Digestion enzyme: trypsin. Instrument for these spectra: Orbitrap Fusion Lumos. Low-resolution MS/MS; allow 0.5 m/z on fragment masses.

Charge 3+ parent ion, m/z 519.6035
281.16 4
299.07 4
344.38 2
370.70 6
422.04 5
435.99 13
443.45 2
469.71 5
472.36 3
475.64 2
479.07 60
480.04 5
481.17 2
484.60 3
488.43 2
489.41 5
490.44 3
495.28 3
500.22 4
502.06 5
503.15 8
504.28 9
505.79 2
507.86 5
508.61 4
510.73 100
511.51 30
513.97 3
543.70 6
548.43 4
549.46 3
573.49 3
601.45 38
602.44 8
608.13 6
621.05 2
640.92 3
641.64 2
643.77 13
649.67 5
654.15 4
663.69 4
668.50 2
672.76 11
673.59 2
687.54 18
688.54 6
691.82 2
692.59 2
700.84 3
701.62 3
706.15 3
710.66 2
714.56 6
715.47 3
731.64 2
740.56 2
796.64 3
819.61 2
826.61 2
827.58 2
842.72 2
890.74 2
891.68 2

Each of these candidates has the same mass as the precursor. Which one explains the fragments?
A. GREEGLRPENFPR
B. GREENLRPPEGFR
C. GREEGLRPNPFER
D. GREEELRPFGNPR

Candidate D.

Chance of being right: 99%
Assignments: 687.54 y6; 479.07 y8 2+; 608.13 y10 2+; 672.76 y11 2+; 472.36 b4; 601.45 b5; 714.56 b6; 435.99 b7 2+; 643.77 b11 2+; 602.44 b5 M+1; 688.54 y6 M+1; 715.47 b6 M+1